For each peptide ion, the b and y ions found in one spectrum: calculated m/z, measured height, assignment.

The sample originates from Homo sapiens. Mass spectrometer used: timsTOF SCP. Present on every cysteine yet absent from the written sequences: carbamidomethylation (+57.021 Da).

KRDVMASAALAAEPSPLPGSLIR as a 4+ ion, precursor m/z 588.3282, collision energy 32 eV
321.700 538 y6^2+
430.226 668 b8^2+
465.745 543 b9^2+
488.319 274 y4
499.299 384 b4
518.811 380 y10^2+
522.287 615 b10^2+
545.341 399 y5
557.805 744 b11^2+
593.324 749 b12^2+
642.393 788 y6
657.845 999 b13^2+
701.376 264 b6
749.888 336 b15^2+
755.477 178 y7
788.408 336 b7
798.414 235 b16^2+
852.530 106 y8
930.483 279 b9
1036.615 163 y10

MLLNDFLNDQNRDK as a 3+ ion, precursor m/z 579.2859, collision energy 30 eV
472.259 527 b4
532.284 387 y4
632.799 658 y10^2+
660.342 720 y5
689.821 999 y11^2+
737.859 960 b12^2+
746.363 511 y12^2+
775.369 581 y6
802.905 798 y13^2+
889.412 991 y7
1002.496 705 y8
1149.565 410 y9

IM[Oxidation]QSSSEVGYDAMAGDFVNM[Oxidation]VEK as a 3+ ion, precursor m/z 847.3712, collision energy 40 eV
276.155 642 y2
368.189 423 y6^2+
375.224 613 y3
389.185 999 b3
476.217 489 b4
522.259 766 y4
563.249 66 b5
563.266 780 y10^2+
636.302 787 y5
664.305 66 y12^2+
735.371 685 y6
779.324 197 b7
803.350 423 y14^2+
878.392 73 b8
882.439 561 y7
935.414 707 b9
997.466 277 y8
1054.487 912 y9
1098.477 343 b10
1125.525 642 y10
1213.504 802 b11
1256.565 335 y11
1284.541 474 b12
1442.629 591 y13

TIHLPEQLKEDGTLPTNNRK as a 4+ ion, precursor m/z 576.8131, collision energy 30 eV
352.198 757 b3
472.270 522 y8^2+
531.300 726 y4
558.294 999 y10^2+
632.347 689 y5
681.357 431 b12^2+
686.863 840 y12^2+
729.400 628 y6
842.484 538 y7
932.520 681 b8

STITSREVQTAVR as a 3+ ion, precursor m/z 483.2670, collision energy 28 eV
274.187 620 y2
345.224 461 y3
446.272 804 y4
479.775 526 y8^2+
523.291 768 y9^2+
552.288 331 b10^2+
573.815 999 y10^2+
574.331 307 y5
630.357 650 y11^2+
646.352 479 b6
673.399 177 y6
680.881 225 y12^2+
775.394 384 b7
802.442 331 y7
874.463 384 b8

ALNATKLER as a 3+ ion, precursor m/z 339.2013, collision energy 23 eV
304.162 999 y2
323.698 809 y5^2+
416.238 797 y7^2+
417.246 531 y3
545.341 759 y4
646.388 316 y5
717.425 658 y6
831.468 322 y7

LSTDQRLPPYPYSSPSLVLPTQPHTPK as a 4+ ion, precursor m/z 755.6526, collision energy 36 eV
453.246 660 y8^2+
456.251 637 b8^2+
504.777 967 b9^2+
579.325 588 y5
586.309 774 b10^2+
707.906 781 y13^2+
794.938 185 y15^2+
814.442 475 b7
876.470 894 y16^2+
895.441 443 b16^2+
905.484 999 y8
924.996 774 y17^2+
951.983 427 b17^2+
1018.568 354 y9
1171.611 798 b10

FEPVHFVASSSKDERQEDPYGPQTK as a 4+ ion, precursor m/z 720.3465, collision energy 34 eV
237.140 715 y4^2+
277.118 377 b2
305.653 475 b5^2+
379.187 136 b6^2+
395.708 934 y7^2+
428.721 508 b7^2+
473.239 546 b4
473.272 382 y4
530.293 999 y5
581.772 715 y10^2+
610.298 289 b5
693.357 213 y6
716.349 666 b13^2+
724.344 568 y12^2+
757.367 611 b6
781.858 546 y13^2+
790.409 748 y7
845.905 557 y14^2+
905.436 513 y8
927.472 311 b8
976.453 55 y17^2+
1011.972 491 y18^2+
1034.479 142 y9
1061.506 600 y19^2+
1101.536 49 b10

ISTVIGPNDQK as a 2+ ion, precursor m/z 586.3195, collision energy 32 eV
504.241 884 y4
571.345 632 b6
601.294 712 y5
658.315 999 y6
771.400 666 y7
870.468 115 y8
1058.548 597 y10

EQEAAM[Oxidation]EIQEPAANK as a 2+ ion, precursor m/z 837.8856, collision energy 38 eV
332.193 848 y3
387.151 914 b3
500.283 923 y5
529.225 744 b5
629.325 500 y6
757.384 999 y7
805.303 575 b7
870.468 839 y8
999.511 622 y9
1217.583 858 y11

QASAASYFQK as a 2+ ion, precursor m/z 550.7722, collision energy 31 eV
275.171 152 y2
422.240 269 y3
429.209 216 b5
585.303 242 y4
672.335 999 y5
743.372 145 y6
814.409 205 y7
826.373 211 b8
901.441 97 y8
954.432 202 b9
972.479 187 y9

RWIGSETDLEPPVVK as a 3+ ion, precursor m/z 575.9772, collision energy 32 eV
270.181 637 y5^2+
343.188 421 b2
442.302 223 y4
456.272 516 b3
513.293 337 b4
539.355 999 y5
600.325 351 b5
607.319 245 y11^2+
668.398 446 y6
729.368 443 b6
781.482 33 y7
830.416 384 b7
896.509 315 y8
945.442 282 b8
1058.526 223 b9

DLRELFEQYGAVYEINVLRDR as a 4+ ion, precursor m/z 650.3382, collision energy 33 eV
385.219 726 b3
443.267 509 y7^2+
507.788 453 y8^2+
514.262 360 b4
589.320 999 y9^2+
627.346 937 b5
638.854 540 y10^2+
658.399 372 y5
702.883 838 y12^2+
774.414 168 b6
784.415 813 y13^2+
903.457 776 b7
912.966 403 y15^2+
913.952 56 b15^2+
1031.516 62 b8
1177.632 379 y9

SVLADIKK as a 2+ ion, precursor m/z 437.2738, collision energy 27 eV
275.208 738 y2
300.192 320 b3
371.229 254 b4
388.292 519 y3
486.256 152 b5
503.319 316 y4
574.356 999 y5
687.440 757 y6
786.508 156 y7